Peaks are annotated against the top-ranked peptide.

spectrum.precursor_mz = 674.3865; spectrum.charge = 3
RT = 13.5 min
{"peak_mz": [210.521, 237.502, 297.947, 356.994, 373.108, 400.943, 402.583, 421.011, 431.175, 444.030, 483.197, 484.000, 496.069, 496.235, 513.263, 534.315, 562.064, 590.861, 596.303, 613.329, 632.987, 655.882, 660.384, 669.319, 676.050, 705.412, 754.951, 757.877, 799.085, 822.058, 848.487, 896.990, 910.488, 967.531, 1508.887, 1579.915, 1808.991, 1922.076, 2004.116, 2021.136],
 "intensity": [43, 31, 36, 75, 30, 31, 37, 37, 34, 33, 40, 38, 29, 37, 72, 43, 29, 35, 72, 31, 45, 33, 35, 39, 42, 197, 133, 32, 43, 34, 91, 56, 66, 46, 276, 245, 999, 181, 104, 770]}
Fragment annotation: 534.315 = y(9)²⁺, 590.861 = y(10)²⁺ +I, 705.412 = y(12)²⁺ +TQ, 1508.887 = y(13) +V, 754.951 = y(13)²⁺, 1579.915 = y(14) +A, 1808.991 = y(16) +DN, 1922.076 = y(17) +L, 513.263 = b(5), 496.235 = b(5)-NH3, 2021.136 = parent
First choice: VLDNAVTQIRPLQQQGIK 0.90
Modified residues: none; Formula: C88H153N27O27; Cleavages seen: 7 of 17; Observed mass: 2020.138 Da

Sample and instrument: Digestion protease: trypsin. Instrument = timsTOF Pro; fragmentation = CID.